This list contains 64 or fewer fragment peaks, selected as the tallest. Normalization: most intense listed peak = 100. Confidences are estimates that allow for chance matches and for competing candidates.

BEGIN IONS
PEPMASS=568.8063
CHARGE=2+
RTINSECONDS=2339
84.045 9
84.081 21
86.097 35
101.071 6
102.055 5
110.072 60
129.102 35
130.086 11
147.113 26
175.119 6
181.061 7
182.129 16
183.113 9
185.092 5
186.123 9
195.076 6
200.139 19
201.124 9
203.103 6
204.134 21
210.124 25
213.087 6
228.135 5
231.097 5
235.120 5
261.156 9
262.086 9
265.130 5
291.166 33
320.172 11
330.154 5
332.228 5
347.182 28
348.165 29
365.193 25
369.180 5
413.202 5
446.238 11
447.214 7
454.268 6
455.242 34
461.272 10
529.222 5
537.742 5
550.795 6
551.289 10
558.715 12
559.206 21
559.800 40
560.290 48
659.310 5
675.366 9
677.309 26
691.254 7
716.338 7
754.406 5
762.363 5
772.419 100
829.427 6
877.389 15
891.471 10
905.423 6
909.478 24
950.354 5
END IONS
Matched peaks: {"imm Q-NH3": 84.045, "imm K-NH3": 84.081, "imm L/I": 86.097, "a1": 101.071, "imm H": 110.072, "y1-H2O": 129.102, "y1-NH3": 130.086, "y1": 147.113, "internal IS-H2O": 183.113, "internal PD-CO": 185.092, "y2-H2O": 186.123, "a2": 200.139, "internal IS": 201.124, "y2": 204.134, "b2-H2O": 210.124, "internal PD": 213.087, "b2": 228.135, "internal HP": 235.120, "y3": 291.166, "b3-H2O": 347.182, "b3-NH3": 348.165, "b3": 365.193, "y9-H2O²⁺": 446.238, "y9²⁺": 455.242, "y5": 461.272, "precursor-H2O²⁺": 559.800, "precursor-NH3²⁺": 560.290, "b6-NH3": 659.310, "y7": 675.366, "b7-NH3": 716.338, "y8-H2O": 754.406, "y8": 772.419, "b8-NH3": 829.427, "y9-H2O": 891.471, "y9": 909.478}
Shortlist:
1) QVHPDVGISGK, probability 0.99
Mods: none; Formula: C49H81N15O16; Monoisotopic mass: 1135.5986 Da; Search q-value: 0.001; Taxon: Arabidopsis thaliana; Observed mass: 1135.598 Da

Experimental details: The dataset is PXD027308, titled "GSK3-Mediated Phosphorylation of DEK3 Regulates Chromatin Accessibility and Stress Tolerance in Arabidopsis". Sampled organism(s): Arabidopsis thaliana. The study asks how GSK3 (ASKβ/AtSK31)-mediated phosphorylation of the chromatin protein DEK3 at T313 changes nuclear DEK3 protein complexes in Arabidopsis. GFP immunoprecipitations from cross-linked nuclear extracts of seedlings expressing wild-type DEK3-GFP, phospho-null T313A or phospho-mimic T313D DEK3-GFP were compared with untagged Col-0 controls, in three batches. Proteins were cut into peptides with trypsin. MS/MS on Q Exactive, fragmentation by HCD.